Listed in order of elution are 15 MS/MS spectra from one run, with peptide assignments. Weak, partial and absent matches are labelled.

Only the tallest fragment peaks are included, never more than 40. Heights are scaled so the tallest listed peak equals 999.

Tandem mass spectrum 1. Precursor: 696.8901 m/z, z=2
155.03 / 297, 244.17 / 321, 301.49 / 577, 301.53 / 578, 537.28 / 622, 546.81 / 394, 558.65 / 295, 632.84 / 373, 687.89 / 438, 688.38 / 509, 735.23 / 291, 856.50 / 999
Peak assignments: 244.17 -> y2 +PK; 856.50 -> y8; 546.81 -> y10^2 +HV; 632.84 -> y12^2 +GD; 537.28 -> b5; 687.89 -> prec-H2O^2; 688.38 -> prec-NH3^2
Rank 1: KGDHVTGAVRQPK, 0.90
Calculated monoisotopic mass: 1391.7633 Da
Source protein: Transcription termination factor Rho (rho, A0ABY6IBZ3)
Residues whose order the peaks leave open: G2-D3, H4-V5, T6-Q11, P12-K13

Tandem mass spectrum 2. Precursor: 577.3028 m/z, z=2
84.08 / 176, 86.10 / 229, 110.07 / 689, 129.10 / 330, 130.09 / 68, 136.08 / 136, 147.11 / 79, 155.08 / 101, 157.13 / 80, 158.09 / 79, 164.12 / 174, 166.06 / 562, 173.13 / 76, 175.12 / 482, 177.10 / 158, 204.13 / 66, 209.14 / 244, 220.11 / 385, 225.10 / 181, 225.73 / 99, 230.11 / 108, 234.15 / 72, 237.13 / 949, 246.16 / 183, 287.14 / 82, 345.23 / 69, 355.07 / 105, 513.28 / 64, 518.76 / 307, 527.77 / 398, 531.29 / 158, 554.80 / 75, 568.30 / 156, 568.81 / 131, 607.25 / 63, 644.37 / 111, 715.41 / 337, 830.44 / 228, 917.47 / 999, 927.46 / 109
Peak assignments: 175.12 -> y1 +R; 246.16 -> y2 +A; 345.23 -> y3 +V; 531.29 -> y5 +GE; 644.37 -> y6 +L; 715.41 -> y7 +A; 830.44 -> y8 +D; 917.47 -> y9 +S; 527.77 -> y10^2 +H; 237.13 -> b2 +VH; 158.09 -> y1-NH3; 513.28 -> y5-H2O; 518.76 -> y10-H2O^2; 209.14 -> a2; 568.30 -> prec-H2O^2; 225.10 -> internal HS; 86.10 -> L/I immonium; 110.07 -> H immonium
Rank 1: VHSDALGEVAR, 0.99
Calculated monoisotopic mass: 1152.5887 Da
Source protein: methylmalonate-semialdehyde dehydrogenase (CoA acylating) (mmsA, A0ABY6I621)
Residues whose order the peaks leave open: G7-E8

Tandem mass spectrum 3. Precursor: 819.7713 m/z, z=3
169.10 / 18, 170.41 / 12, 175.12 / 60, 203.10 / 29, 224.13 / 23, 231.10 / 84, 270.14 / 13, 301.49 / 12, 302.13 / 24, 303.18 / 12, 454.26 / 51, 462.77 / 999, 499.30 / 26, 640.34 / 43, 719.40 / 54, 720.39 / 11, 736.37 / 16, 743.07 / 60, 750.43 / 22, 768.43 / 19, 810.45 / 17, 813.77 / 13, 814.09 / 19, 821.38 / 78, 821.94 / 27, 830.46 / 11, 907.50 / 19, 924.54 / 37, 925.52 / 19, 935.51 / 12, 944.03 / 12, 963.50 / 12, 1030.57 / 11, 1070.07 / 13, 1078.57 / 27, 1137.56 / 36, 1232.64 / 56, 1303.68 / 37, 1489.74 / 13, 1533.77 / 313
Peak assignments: 175.12 -> y1 +R; 303.18 -> y2 +Q; 499.30 -> y4 +PV; 924.54 -> y8; 462.77 -> y8^2; 830.46 -> y16^2; 719.40 -> y22^3; 743.07 -> y23^3 +A; 231.10 -> b2 +TE; 302.13 -> b3 +A; 1533.77 -> b17; 810.45 -> y7-NH3; 454.26 -> y8-NH3^2; 821.94 -> y16-NH3^2; 935.51 -> y19-NH3^2; 1070.07 -> y22-NH3^2; 203.10 -> a2; 813.77 -> prec-H2O^3; 814.09 -> prec-NH3^3; 169.10 -> internal AP; 270.14 -> internal PAT
Rank 1: TEAPATGAVPARAPGADPATRPVQR, 0.90
Calculated monoisotopic mass: 2456.2884 Da
Residues whose order the peaks leave open: T1-E2, P4-V9, P10-D17, P18-R21, P22-V23

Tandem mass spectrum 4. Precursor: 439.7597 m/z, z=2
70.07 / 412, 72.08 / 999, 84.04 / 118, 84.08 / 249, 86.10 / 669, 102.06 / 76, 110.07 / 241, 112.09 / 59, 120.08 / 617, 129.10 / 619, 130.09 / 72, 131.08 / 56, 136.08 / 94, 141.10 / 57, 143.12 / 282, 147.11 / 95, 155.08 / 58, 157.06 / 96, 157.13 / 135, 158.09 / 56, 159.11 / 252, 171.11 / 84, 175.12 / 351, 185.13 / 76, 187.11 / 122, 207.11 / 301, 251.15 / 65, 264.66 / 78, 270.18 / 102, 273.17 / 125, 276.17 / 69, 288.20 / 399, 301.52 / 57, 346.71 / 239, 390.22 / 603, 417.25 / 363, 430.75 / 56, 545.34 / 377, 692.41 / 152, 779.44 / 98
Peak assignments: 175.12 -> y1 +R; 288.20 -> y2 +I; 417.25 -> y3 +E; 545.34 -> y4 +K; 273.17 -> y4^2; 692.41 -> y5 +F; 346.71 -> y5^2; 779.44 -> y6 +S; 390.22 -> y6^2; 187.11 -> b2 +VS; 158.09 -> y1-NH3; 264.66 -> y4-NH3^2; 159.11 -> a2; 430.75 -> prec-H2O^2; 276.17 -> internal FK; 72.08 -> V immonium; 84.04 -> E-H2O immonium; 84.08 -> K-NH3 immonium; 86.10 -> L/I immonium; 102.06 -> E immonium; 112.09 -> R-NH3 immonium; 120.08 -> F immonium
Rank 1: VSFKEIR, 0.99
Calculated monoisotopic mass: 877.5022 Da
Source protein: Putative cytochrome P450 (cyp0831, Q70AR7)
Residues whose order the peaks leave open: none

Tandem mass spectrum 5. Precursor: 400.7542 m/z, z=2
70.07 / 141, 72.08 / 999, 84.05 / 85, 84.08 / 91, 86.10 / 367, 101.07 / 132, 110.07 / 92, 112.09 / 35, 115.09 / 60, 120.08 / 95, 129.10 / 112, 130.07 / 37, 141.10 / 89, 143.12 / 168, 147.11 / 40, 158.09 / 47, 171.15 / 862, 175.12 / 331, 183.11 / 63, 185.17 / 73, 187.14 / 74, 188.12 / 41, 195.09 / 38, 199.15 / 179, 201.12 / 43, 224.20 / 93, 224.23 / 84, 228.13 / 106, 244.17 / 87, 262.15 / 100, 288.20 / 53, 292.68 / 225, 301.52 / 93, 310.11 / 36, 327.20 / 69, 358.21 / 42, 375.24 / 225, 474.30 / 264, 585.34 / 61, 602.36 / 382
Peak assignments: 175.12 -> y1 +R; 262.15 -> y2 +S; 375.24 -> y3 +L; 474.30 -> y4 +V; 602.36 -> y5 +Q; 199.15 -> b2 +VV; 327.20 -> b3 +Q; 158.09 -> y1-NH3; 358.21 -> y3-NH3; 585.34 -> y5-NH3; 292.68 -> y5-H2O^2; 171.15 -> a2; 183.11 -> internal LS-H2O; 201.12 -> internal LS; 228.13 -> internal VQ; 72.08 -> V immonium; 84.05 -> Q-NH3 immonium; 86.10 -> L/I immonium; 101.07 -> Q immonium; 112.09 -> R-NH3 immonium
Rank 1: VVQVLSR, 0.99
Calculated monoisotopic mass: 799.4916 Da
Source protein: Chaperone protein ClpB (clpB, A0ABY6ILD4)
Residues whose order the peaks leave open: none

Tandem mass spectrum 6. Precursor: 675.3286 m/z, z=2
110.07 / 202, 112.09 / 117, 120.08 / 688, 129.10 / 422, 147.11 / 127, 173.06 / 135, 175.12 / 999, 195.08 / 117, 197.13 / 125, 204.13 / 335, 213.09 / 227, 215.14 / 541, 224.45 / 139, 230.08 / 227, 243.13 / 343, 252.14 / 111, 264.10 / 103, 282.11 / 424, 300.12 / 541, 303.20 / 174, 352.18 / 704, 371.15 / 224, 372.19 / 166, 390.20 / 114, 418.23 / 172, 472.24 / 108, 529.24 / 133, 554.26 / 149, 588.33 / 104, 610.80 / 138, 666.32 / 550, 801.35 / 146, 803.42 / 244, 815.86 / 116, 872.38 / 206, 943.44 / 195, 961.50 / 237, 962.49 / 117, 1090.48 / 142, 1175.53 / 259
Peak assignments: 147.11 -> y1 +K; 204.13 -> y2 +G; 303.20 -> y3 +V; 418.23 -> y4 +D; 588.33 -> y6 +GI; 803.42 -> y9 +GAS; 961.50 -> y11 +GT; 610.80 -> y14^2 +TSA; 129.10 -> y1-H2O; 472.24 -> y11-H2O^2; 213.09 -> b2-H2O; 300.12 -> b3-H2O; 371.15 -> b4-H2O; 801.35 -> b10-H2O; 666.32 -> prec-H2O^2
Rank 1: [Acetyl]-STSAGTGASGIDVGK, 0.90
Calculated monoisotopic mass: 1348.6470 Da
Residues whose order the peaks leave open: T2-A4, G5-T6, G7-S9, G10-I11

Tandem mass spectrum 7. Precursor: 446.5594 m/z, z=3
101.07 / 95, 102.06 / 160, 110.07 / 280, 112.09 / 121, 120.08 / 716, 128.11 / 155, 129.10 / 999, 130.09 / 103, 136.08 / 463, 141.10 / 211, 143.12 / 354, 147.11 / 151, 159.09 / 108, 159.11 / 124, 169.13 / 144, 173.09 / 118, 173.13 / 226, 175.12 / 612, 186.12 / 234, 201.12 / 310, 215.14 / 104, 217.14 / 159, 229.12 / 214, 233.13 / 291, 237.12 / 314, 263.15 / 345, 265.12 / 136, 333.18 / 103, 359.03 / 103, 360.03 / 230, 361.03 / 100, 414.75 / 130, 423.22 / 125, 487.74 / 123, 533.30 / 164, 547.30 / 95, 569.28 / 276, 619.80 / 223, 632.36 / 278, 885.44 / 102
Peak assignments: 175.12 -> y1 +R; 423.22 -> y7^2; 487.74 -> y8^2 +E; 569.28 -> y9^2 +Y; 619.80 -> y10^2 +T; 201.12 -> b2 +VT; 173.13 -> a2; 102.06 -> E immonium; 112.09 -> R-NH3 immonium; 136.08 -> Y immonium; 159.09 -> W immonium
Rank 1: VTYEAEWAGRR, 0.99
Calculated monoisotopic mass: 1336.6524 Da
Source protein: GTPase Der (der, A0ABY6I2Y6)
Residues whose order the peaks leave open: A5-R10

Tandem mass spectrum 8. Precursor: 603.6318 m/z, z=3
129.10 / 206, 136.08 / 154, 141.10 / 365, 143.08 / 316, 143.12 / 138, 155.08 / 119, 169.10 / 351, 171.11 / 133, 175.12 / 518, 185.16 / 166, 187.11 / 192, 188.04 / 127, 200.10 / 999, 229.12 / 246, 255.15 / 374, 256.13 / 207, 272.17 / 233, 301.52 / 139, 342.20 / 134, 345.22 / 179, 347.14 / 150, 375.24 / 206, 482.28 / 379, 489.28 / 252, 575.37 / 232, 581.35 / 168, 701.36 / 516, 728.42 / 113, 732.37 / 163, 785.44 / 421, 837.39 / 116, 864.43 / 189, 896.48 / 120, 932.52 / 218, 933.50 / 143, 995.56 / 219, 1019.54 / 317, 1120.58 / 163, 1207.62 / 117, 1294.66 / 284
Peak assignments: 175.12 -> y1 +R; 345.22 -> y3 +AV; 482.28 -> y4 +H; 581.35 -> y5 +V; 728.42 -> y6 +F; 785.44 -> y7 +G; 932.52 -> y8 +F; 1019.54 -> y9 +S; 1120.58 -> y10 +T; 1207.62 -> y11 +S; 1294.66 -> y12 +S; 143.08 -> b2 +AA; 200.10 -> b3 +G; 347.14 -> b4 +M[Oxidation]; 141.10 -> internal PA-CO; 143.12 -> internal AV-CO; 169.10 -> internal PA; 171.11 -> internal AV; 256.13 -> internal PAS
Rank 1: AAGM[Oxidation]PASSTSFGFVHAVR, 0.99
Calculated monoisotopic mass: 1807.8676 Da
Residues whose order the peaks leave open: P5-A6, A16-V17

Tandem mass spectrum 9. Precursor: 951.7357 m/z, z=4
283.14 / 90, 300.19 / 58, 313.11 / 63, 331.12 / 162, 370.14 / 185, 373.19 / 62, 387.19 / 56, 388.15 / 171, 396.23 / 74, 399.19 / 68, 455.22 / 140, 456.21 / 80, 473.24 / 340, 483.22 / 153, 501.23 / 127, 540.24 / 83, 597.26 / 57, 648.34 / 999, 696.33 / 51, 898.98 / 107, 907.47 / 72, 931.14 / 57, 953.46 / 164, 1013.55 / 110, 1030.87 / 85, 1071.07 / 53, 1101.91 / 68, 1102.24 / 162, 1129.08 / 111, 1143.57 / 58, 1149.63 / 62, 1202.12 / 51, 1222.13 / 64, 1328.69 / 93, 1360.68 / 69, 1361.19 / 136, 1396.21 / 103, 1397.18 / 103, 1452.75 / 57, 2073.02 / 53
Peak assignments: 648.34 -> y5; 898.98 -> y16^2; 1013.55 -> y18^2 +TK; 1071.07 -> y19^2 +D; 1202.12 -> y21^2 +FD; 1360.68 -> y24^2 +SET; 907.47 -> y24^3; 1396.21 -> y25^2 +A; 931.14 -> y25^3; 1452.75 -> y26^2 +L; 1030.87 -> y28^3 +SV; 1101.91 -> y31^3 +GGV; 331.12 -> b4; 388.15 -> b5 +G; 501.23 -> b6 +I; 387.19 -> y3-NH3; 373.19 -> y6-H2O^2; 313.11 -> b4-H2O; 370.14 -> b5-H2O; 483.22 -> b6-H2O; 540.24 -> b7-H2O; 597.26 -> b8-H2O; 696.33 -> b9-H2O; 473.24 -> a6; 300.19 -> internal SVL; 396.23 -> internal PAVQ; 1102.24 -> y31^3 isotope; 1361.19 -> y24^2 isotope
Rank 1: TGGDGIGGVSVLASETFDDTKPTKRPAVQVGDPFQEK, 0.90
Calculated monoisotopic mass: 3802.9014 Da
Source protein: Phosphoribosylformylglycinamidine synthase subunit PurL (purL, A0ABY6I7X6)
Residues whose order the peaks leave open: T1-D4, G7-V9, S10-V11, S14-T16, F17-D18, T20-K21, P22-D32, P33-K37

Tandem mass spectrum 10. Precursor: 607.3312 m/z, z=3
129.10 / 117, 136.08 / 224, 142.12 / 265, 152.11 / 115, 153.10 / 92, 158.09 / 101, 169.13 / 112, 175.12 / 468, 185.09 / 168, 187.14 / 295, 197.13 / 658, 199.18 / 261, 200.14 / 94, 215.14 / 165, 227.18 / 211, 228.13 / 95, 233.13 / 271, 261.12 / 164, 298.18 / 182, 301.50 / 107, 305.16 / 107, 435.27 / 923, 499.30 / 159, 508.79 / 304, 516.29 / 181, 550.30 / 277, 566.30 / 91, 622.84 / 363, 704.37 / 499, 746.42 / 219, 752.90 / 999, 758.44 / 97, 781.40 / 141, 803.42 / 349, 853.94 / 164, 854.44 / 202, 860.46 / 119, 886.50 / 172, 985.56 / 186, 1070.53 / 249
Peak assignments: 175.12 -> y1 +R; 435.27 -> y3 +LF; 550.30 -> y4 +D; 746.42 -> y6 +PV; 860.46 -> y7 +N; 508.79 -> y8^2 +R; 566.30 -> y9^2 +D; 622.84 -> y10^2 +I; 704.37 -> y11^2 +Y; 752.90 -> y12^2 +P; 803.42 -> y13^2 +T; 853.94 -> y14^2 +T; 215.14 -> b2 +LT; 158.09 -> y1-NH3; 305.16 -> y2-NH3; 197.13 -> b2-H2O; 298.18 -> b3-H2O; 187.14 -> a2; 233.13 -> internal PY-CO; 261.12 -> internal PY; 136.08 -> Y immonium; 854.44 -> y14^2 isotope
Rank 1: LTTPYIDRNPVDLFR, 0.99
Calculated monoisotopic mass: 1818.9628 Da
Source protein: FxSxx-COOH system tetratricopeptide repeat protein (fxsT, A0ABY6I2X8)
Residues whose order the peaks leave open: P10-V11, L13-F14

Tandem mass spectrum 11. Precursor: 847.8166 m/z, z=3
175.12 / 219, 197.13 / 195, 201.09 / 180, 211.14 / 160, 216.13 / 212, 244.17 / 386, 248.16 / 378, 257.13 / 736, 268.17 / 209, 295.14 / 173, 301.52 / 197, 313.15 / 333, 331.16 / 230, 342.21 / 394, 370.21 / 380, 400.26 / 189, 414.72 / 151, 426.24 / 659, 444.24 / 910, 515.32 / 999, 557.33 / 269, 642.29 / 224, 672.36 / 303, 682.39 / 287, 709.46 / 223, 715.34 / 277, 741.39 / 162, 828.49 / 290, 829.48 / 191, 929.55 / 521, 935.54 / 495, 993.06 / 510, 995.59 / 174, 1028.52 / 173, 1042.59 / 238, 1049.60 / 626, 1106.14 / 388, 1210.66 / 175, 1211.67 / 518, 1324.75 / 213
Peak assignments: 248.16 -> y2 +TK; 515.32 -> y5 +PAV; 828.49 -> y8 +GQK; 929.55 -> y9 +T; 935.54 -> y18^2; 993.06 -> y19^2 +D; 1049.60 -> y20^2 +I; 1106.14 -> y21^2 +L; 331.16 -> b3 +DSK; 444.24 -> b4 +L; 557.33 -> b5 +I; 672.36 -> b6 +D; 400.26 -> y4-H2O; 313.15 -> b3-H2O; 426.24 -> b4-H2O; 216.13 -> internal SK; 268.17 -> internal PAV
Rank 1: DSKLIDGAIRDLTTITGQKPAVTK, 0.90
Calculated monoisotopic mass: 2540.4174 Da
Source protein: Large ribosomal subunit protein uL5 (rplE, A0ABY6IA52)
Residues whose order the peaks leave open: D1-K3, G7-I15, G17-K19, P20-V22, T23-K24

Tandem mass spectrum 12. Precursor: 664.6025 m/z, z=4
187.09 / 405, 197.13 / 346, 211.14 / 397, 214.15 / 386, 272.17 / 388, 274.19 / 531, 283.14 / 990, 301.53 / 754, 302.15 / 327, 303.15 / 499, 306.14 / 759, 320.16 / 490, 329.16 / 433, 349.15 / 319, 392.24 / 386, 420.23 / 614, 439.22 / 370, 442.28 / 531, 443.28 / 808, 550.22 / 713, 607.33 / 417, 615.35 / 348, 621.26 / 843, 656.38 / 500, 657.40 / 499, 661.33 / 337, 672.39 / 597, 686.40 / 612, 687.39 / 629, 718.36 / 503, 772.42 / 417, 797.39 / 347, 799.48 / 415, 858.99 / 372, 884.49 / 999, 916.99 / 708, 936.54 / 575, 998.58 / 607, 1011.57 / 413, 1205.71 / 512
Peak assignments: 274.19 -> y2 +VR; 615.35 -> y6; 686.40 -> y7 +A; 799.48 -> y8 +I; 936.54 -> y9 +H; 1205.71 -> y12 +GLV; 858.99 -> y17^2; 306.14 -> b3 +SAF
Rank 1: SAFYQGAVDGFGLHGLVHIAQAAAVR, 0.80; alternatively SAFYQGAVDGFGLHGLVHLAQAAAVR, 0.10
Leucine and isoleucine cannot be told apart here.

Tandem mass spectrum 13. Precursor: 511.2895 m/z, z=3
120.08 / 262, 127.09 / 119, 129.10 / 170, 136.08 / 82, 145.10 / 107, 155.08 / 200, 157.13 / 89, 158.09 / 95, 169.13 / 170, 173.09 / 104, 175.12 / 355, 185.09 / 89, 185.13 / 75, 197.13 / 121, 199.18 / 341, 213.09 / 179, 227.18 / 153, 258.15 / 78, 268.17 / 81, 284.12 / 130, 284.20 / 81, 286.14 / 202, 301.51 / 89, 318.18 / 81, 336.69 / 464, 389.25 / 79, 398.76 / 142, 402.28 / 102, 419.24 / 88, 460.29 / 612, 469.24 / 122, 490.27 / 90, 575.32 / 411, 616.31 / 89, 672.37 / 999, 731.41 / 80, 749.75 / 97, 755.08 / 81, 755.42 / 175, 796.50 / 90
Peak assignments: 175.12 -> y1 +R; 389.25 -> y3 +LT; 460.29 -> y4 +A; 575.32 -> y5 +D; 672.37 -> y6 +P; 336.69 -> y6^2; 173.09 -> b2 +TA; 490.27 -> b5 +LGF; 158.09 -> y1-NH3; 155.08 -> b2-H2O; 268.17 -> b3-H2O; 145.10 -> a2; 157.13 -> internal AL-CO; 185.09 -> internal PD-CO; 185.13 -> internal AL; 213.09 -> internal PD; 258.15 -> internal LSG; 284.12 -> internal PDA; 318.18 -> internal LGF; 120.08 -> F immonium
Rank 1: TALGFLSGIPDALTR, 0.99
Calculated monoisotopic mass: 1530.8406 Da
Residues whose order the peaks leave open: T1-A2, L3-F5, L6-I9, L13-T14

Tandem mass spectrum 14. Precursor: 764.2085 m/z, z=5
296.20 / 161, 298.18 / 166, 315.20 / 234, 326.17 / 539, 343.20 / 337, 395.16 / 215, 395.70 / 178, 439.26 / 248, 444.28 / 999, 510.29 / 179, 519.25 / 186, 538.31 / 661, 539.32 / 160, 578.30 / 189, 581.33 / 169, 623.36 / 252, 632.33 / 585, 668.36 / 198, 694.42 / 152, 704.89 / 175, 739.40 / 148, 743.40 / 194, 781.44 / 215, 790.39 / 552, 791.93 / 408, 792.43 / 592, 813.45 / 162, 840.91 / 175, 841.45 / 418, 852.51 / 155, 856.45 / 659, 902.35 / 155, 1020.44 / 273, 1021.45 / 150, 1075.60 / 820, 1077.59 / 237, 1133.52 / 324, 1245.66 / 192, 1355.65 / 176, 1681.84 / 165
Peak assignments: 444.28 -> y4; 694.42 -> y6 +HI; 1075.60 -> y9 +PFH; 538.31 -> y9^2; 623.36 -> y11^2 +GI; 704.89 -> y12^2 +Y; 791.93 -> y14^2 +SS; 841.45 -> y15^2 +V; 343.20 -> b4; 539.32 -> b6 +PV; 668.36 -> b7 +E; 781.44 -> b8 +I; 739.40 -> y13-H2O^2; 315.20 -> a4; 298.18 -> internal PVT; 326.17 -> internal PVE; 395.16 -> internal SSYG; 439.26 -> internal LPVE; 510.29 -> internal PVEIA; 519.25 -> internal PFHH; 581.33 -> internal PVEIAA; 632.33 -> internal PFHHI; 792.43 -> y14^2 isotope
Rank 1: TGALPVEIAAVVSNHTDFAELVSSYGIPFHHIPVTK, 0.90
Calculated monoisotopic mass: 3815.9887 Da
Residues whose order the peaks leave open: T1-L4, P5-V6, A9-L21, G26-I27, P28-H30, H31-I32, P33-K36
Likely interfering peptide: GVSTNLPFLGAVLDDPDFQAGR [z=3] - 578.30 -> y5; 790.39 -> y7; 1020.44 -> y9; 1133.52 -> y10

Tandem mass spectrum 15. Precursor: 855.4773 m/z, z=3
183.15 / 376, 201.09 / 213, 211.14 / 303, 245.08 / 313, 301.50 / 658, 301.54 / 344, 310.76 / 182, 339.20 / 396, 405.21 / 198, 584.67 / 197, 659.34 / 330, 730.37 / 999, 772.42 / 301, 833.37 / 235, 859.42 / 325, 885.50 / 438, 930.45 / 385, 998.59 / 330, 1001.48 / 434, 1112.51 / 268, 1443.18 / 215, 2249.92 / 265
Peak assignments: 405.21 -> y3 +TER; 730.37 -> y6 +PLD; 859.42 -> y7 +E; 930.45 -> y8 +A; 1001.48 -> y9 +A; 211.14 -> b2 +LP; 659.34 -> b6; 772.42 -> b7 +L; 885.50 -> b8 +I; 998.59 -> b9 +L; 1112.51 -> y10-NH3; 183.15 -> a2; 201.09 -> internal AE; 339.20 -> internal PLQ
Rank 1: LPETFALILLNPLQAAEPLDTER, 0.90
Calculated monoisotopic mass: 2563.3898 Da
Residues whose order the peaks leave open: L1-P2, E3-A6, L10-Q14, P18-D20, T21-R23

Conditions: The origin of the sample is Streptomyces peucetius subsp. caesius. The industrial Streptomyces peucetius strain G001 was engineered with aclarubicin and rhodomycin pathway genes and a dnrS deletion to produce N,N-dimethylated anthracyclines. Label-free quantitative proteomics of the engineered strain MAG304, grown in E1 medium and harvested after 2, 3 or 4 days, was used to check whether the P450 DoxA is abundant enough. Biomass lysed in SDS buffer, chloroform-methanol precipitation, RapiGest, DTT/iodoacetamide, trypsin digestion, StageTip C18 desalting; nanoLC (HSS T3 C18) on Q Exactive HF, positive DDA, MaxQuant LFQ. The proteins had been digested by trypsin. Instrument: Q Exactive HF (fragmentation by HCD).